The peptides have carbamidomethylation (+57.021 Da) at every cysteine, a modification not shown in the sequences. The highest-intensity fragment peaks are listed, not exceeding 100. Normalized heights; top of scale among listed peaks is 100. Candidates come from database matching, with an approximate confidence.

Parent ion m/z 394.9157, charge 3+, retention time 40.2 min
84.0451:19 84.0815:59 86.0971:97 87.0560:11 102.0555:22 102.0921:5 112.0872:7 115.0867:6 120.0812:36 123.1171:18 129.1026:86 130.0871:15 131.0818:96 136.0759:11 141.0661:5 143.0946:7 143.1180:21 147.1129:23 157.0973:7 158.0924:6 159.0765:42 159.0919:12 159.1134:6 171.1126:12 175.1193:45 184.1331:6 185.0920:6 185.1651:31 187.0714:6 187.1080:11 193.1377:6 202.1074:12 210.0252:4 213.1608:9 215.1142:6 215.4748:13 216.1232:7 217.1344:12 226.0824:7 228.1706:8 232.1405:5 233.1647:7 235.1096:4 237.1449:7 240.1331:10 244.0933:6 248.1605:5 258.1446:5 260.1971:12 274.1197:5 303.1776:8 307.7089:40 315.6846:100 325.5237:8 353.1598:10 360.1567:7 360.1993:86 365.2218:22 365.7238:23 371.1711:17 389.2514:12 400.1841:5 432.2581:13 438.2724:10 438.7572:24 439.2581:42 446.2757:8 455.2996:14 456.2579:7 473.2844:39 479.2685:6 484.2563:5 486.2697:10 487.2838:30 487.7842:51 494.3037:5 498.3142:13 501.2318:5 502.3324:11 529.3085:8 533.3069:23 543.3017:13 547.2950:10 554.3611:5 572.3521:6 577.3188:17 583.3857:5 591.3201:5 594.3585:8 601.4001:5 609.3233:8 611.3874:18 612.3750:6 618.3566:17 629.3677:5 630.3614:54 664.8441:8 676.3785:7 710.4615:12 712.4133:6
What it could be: {"KVINVGVIGAGR": "99%"}
Molecular formula: C52H95N17O14; Calculated monoisotopic mass: 1181.7244 Da; Precursor mass error: +0.7 ppm; Matched intensity: 27%; Backbone bonds with an ion: 9 of 11; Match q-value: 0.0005; Source protein: Myo-inositol dehydrogenase myo-inositol dehydrogenase (Esi_0297_0006, D7FVN4); Location: 83-94; Peptide ends: one end was not made by the enzyme; Residues the ladder does not order: K1-V2, I3-N4
Fragment ions: 175.12 y1; 232.14 y2; 303.18 y3; 360.20 y4; 473.28 y5; 237.14 y5(2+); 572.35 y6; 629.37 y7; 228.17 b2; 455.30 b4; 554.36 b5; 611.39 b6; 710.46 b7; 158.09 y1-NH3; 215.11 y2-NH3; 456.26 y5-NH3; 438.27 b4-NH3; 594.36 b6-NH3; 84.08 imm(K-NH3); 86.10 imm(L/I); 87.06 imm(N); 112.09 imm(R-NH3)

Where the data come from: The sample was taken from Ectocarpus siliculosus. The study surveys histone post-translational modifications in the brown alga Ectocarpus by mass spectrometry of gel-purified histones. It combines this census with ChIP-seq and RNA-seq of sporophyte and gametophyte generations to relate histone marks to generation-biased gene expression. The deposited runs are identification runs. Sample conditions: strain: Ec32; material: histones from isolated nuclei; extract: acid-extracted histones, SDS-PAGE gel band, protease digest. enzyme=trypsin. Instrument used: Q Exactive HF-X. Fragmentation used: HCD.